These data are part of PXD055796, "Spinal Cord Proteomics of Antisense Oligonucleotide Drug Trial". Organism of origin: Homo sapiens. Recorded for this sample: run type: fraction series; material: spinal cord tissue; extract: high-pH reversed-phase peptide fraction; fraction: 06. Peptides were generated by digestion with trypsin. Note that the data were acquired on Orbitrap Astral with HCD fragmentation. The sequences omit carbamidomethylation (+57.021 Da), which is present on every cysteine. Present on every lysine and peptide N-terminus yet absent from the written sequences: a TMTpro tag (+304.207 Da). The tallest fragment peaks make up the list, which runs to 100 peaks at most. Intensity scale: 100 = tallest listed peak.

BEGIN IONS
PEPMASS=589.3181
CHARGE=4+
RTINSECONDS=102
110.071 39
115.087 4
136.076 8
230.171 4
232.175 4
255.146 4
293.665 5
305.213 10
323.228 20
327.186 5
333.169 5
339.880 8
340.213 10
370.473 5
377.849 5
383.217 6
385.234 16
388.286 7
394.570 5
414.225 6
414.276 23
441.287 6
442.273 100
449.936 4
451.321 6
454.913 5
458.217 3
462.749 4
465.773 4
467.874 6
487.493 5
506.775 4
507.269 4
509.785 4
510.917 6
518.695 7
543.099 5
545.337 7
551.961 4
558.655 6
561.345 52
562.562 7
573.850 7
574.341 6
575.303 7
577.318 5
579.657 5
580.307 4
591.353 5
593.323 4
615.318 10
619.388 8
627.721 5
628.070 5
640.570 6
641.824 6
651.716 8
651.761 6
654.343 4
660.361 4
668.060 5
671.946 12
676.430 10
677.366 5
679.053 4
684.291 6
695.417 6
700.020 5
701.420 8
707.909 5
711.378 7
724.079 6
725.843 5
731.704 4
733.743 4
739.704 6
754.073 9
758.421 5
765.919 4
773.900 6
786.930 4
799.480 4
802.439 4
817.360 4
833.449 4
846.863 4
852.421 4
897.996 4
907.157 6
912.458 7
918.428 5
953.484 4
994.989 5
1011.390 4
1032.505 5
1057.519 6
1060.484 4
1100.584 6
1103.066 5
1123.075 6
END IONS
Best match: HGSKYLATASTMDHAR (high)
Chemical formula: C89[13C]14H166N26[15N]4O30S
Precursor error: -1.1 ppm
Protein match: Myelin basic protein (MBP, P02686)
Location: 144-159
Stretches of unproven order: G2-S3, A7-A9, S10-D13, H14-R16
Fragment ions: 442.273 b1; 110.071 immonium H; 414.276 a1; 340.213 b4+++; 305.213 cleaved tag; 136.076 immonium Y; 383.217 y3; 591.353 b5++; 394.570 b5+++; 293.665 b3++; 817.360 y7; 1060.484 y10